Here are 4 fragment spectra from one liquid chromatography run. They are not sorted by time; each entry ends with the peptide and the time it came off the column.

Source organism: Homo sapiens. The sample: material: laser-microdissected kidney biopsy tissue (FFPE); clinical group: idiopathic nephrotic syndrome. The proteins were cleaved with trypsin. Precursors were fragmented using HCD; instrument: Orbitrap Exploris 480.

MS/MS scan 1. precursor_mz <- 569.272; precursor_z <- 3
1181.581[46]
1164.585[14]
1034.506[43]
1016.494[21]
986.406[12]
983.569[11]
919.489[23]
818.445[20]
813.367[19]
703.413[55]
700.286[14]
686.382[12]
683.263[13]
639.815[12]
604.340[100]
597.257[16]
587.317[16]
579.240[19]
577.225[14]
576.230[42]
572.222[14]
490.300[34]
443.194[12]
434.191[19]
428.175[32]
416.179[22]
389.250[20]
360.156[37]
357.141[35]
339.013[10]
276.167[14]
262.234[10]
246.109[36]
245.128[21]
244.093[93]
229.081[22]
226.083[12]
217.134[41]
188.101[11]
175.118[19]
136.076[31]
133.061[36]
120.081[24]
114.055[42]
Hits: {"(+42.01)-ADQAPFDTDVNTLTR": "near certain, 99%"}
Ions assigned:
1181.581[46] y10
1164.585[14] ?
1034.506[43] y9
1016.494[21] y9-H2O
986.406[12] ?
983.569[11] ?
919.489[23] y8
818.445[20] y7
813.367[19] ?
703.413[55] y6
700.286[14] ?
686.382[12] y6-NH3
683.263[13] ?
639.815[12] y11++
604.340[100] y5
597.257[16] ?
587.317[16] y5-NH3
579.240[19] ?
577.225[14] ?
576.230[42] PFDTD internal
572.222[14] ?
490.300[34] y4
443.194[12] ?
434.191[19] ?
428.175[32] b4
416.179[22] ?
389.250[20] y3
360.156[37] PFD internal
357.141[35] b3
339.013[10] ?
276.167[14] y2
262.234[10] ?
246.109[36] ?
245.128[21] PF internal
244.093[93] DQ internal
229.081[22] b2
226.083[12] ?
217.134[41] PF-CO internal
188.101[11] ?
175.118[19] y1
136.076[31] ?
133.061[36] ?
120.081[24] Imm-F
114.055[42] b1
Retention time: 71.9 min

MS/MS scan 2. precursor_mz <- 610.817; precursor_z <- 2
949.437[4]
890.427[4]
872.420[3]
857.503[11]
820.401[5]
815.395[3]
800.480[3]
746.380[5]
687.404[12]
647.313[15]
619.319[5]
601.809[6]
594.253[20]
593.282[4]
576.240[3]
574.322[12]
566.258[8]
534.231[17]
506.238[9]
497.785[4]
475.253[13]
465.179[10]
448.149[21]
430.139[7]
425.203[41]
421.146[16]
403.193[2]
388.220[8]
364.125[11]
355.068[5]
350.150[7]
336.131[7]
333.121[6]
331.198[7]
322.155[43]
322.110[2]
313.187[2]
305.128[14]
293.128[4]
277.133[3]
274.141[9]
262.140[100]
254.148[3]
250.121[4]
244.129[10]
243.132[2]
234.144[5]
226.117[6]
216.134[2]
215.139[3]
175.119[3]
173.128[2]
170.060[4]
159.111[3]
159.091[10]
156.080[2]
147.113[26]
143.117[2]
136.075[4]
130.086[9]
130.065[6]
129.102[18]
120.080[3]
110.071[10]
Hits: {"(-17.03)-QDHGLIVSGPSK": "near certain, 99%"}
Ions assigned:
949.437[4] ?
890.427[4] b9
872.420[3] b9-H2O
857.503[11] y9
820.401[5] ?
815.395[3] b8-H2O
800.480[3] y8
746.380[5] b7
687.404[12] y7
647.313[15] b6
619.319[5] a6
601.809[6] precursor-H2O++
594.253[20] ?
593.282[4] ?
576.240[3] ?
574.322[12] y6
566.258[8] ?
534.231[17] b5
506.238[9] a5
497.785[4] y10++
475.253[13] y5
465.179[10] ?
448.149[21] ?
430.139[7] ?
425.203[41] ?
421.146[16] b4
403.193[2] ?
388.220[8] y4
364.125[11] b3
355.068[5] ?
350.150[7] ?
336.131[7] a3
333.121[6] ?
331.198[7] y3
322.155[43] ?
322.110[2] ?
313.187[2] y3-H2O
305.128[14] ?
293.128[4] ?
277.133[3] ?
274.141[9] ?
262.140[100] ?
254.148[3] ?
250.121[4] ?
244.129[10] VSG internal
243.132[2] ?
234.144[5] y2
226.117[6] VSG-H2O internal
216.134[2] y2-H2O
215.139[3] ?
175.119[3] ?
173.128[2] ?
170.060[4] ?
159.111[3] ?
159.091[10] ?
156.080[2] ?
147.113[26] y1
143.117[2] ?
136.075[4] ?
130.086[9] y1-NH3
130.065[6] ?
129.102[18] y1-H2O
120.080[3] ?
110.071[10] Imm-H
Retention time: 39.4 min

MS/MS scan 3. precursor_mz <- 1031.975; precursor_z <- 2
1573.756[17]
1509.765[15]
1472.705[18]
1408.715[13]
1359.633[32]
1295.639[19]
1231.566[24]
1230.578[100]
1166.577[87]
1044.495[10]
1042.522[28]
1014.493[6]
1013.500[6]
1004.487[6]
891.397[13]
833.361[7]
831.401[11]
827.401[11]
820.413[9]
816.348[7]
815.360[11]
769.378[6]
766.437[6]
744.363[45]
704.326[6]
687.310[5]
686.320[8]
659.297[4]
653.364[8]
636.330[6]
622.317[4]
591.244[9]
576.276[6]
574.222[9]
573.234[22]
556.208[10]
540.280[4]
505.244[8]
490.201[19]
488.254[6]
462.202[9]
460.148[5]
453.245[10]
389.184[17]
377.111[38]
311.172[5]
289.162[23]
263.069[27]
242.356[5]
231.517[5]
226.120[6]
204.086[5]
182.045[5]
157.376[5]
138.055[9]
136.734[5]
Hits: {"DM(+15.99)NLTLEPEIM(+15.99)PAATDNR": "near certain, 99%"}
Ions assigned:
1573.756[17] y14
1509.765[15] ?
1472.705[18] y13
1408.715[13] y13-CH4SO
1359.633[32] y12
1295.639[19] ?
1231.566[24] ?
1230.578[100] y11
1166.577[87] y11-CH4SO
1044.495[10] ?
1042.522[28] ?
1014.493[6] ?
1013.500[6] ?
1004.487[6] y9
891.397[13] y8
833.361[7] b7
831.401[11] ?
827.401[11] y8-CH4SO
820.413[9] ?
816.348[7] b7-NH3
815.360[11] b7-H2O
769.378[6] b7-CH4SO
766.437[6] ?
744.363[45] y7
704.326[6] b6
687.310[5] b6-NH3
686.320[8] b6-H2O
659.297[4] ?
653.364[8] ?
636.330[6] ?
622.317[4] ?
591.244[9] b5
576.276[6] y5
574.222[9] b5-NH3
573.234[22] b5-H2O
556.208[10] ?
540.280[4] ?
505.244[8] y4
490.201[19] b4
488.254[6] ?
462.202[9] a4
460.148[5] ?
453.245[10] ?
389.184[17] ?
377.111[38] b3
311.172[5] ?
289.162[23] y2
263.069[27] b2
242.356[5] ?
231.517[5] ?
226.120[6] ?
204.086[5] ?
182.045[5] ?
157.376[5] ?
138.055[9] ?
136.734[5] ?
Retention time: 61.3 min

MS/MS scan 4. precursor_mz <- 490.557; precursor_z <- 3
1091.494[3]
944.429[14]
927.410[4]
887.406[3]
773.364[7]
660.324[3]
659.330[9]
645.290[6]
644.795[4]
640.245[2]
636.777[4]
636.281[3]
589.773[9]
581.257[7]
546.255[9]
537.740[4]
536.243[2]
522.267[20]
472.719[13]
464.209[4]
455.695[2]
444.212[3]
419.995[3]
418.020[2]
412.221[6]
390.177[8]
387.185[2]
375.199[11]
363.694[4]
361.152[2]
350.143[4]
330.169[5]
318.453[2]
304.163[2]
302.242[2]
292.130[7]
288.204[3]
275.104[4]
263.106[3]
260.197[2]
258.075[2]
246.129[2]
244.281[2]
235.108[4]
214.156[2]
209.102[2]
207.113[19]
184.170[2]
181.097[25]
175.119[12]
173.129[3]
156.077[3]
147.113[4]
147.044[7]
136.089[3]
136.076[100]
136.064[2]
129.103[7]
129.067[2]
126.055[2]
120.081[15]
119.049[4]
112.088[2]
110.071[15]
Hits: {"YQSFGNNHFAER": "near certain, 99%"}
Ions assigned:
1091.494[3] y9
944.429[14] y8
927.410[4] y8-NH3
887.406[3] y7
773.364[7] y6
660.324[3] ?
659.330[9] y5
645.290[6] y11-NH3++
644.795[4] y11-H2O++
640.245[2] ?
636.777[4] ?
636.281[3] ?
589.773[9] y10++
581.257[7] y10-NH3++
546.255[9] y9++
537.740[4] y9-NH3++
536.243[2] ?
522.267[20] y4
472.719[13] y8++
464.209[4] y8-NH3++
455.695[2] ?
444.212[3] y7++
419.995[3] ?
418.020[2] ?
412.221[6] ?
390.177[8] ?
387.185[2] y6++
375.199[11] y3
363.694[4] ?
361.152[2] b3-H2O
350.143[4] ?
330.169[5] y5++
318.453[2] ?
304.163[2] y2
302.242[2] ?
292.130[7] b2
288.204[3] ?
275.104[4] b2-NH3
263.106[3] ?
260.197[2] ?
258.075[2] ?
246.129[2] ?
244.281[2] ?
235.108[4] SF internal
214.156[2] ?
209.102[2] ?
207.113[19] SF-CO internal
184.170[2] ?
181.097[25] ?
175.119[12] y1
173.129[3] ?
156.077[3] ?
147.113[4] ?
147.044[7] ?
136.089[3] ?
136.076[100] Imm-Y
136.064[2] ?
129.103[7] ?
129.067[2] ?
126.055[2] ?
120.081[15] Imm-F
119.049[4] ?
112.088[2] Imm-R-NH3
110.071[15] Imm-H
Retention time: 34.4 min